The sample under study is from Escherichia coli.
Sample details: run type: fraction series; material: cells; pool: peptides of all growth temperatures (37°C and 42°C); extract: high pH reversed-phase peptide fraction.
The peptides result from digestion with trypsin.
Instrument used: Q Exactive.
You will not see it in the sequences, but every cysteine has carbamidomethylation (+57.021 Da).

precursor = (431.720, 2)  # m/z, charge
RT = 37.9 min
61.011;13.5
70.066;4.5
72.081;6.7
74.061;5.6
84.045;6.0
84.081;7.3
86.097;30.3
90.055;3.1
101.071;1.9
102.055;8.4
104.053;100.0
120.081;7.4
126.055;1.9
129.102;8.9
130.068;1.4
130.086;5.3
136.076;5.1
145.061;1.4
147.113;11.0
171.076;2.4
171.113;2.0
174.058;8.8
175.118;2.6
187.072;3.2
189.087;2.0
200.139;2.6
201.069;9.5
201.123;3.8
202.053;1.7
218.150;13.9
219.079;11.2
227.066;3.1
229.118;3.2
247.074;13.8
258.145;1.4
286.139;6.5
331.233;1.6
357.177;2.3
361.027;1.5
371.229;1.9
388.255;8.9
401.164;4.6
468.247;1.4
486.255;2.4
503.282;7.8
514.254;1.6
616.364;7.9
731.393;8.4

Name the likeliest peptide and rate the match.
MDLDGLAK
Conf.: 99%

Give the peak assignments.
Imm-K-NH3 84.081 | Imm-L/I 86.097 | Imm-M 104.053 | y1-H2O+ 129.102 | y1-NH3+ 130.086 | y1+ 147.113 | int(GL) 171.113 | y2-H2O+ 200.139 | y2-NH3+ 201.123 | y2+ 218.150 | a2+ 219.079 | int(DL) 229.118 | b2+ 247.074 | int(LDG) 286.139 | y3+ 331.233 | int(DGLA) 357.177 | y4-NH3+ 371.229 | y4+ 388.255 | int(DLDG) 401.164 | y5-NH3+ 486.255 | y5+ 503.282 | y6+ 616.364 | y7+ 731.393

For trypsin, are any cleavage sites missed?
Count: 0.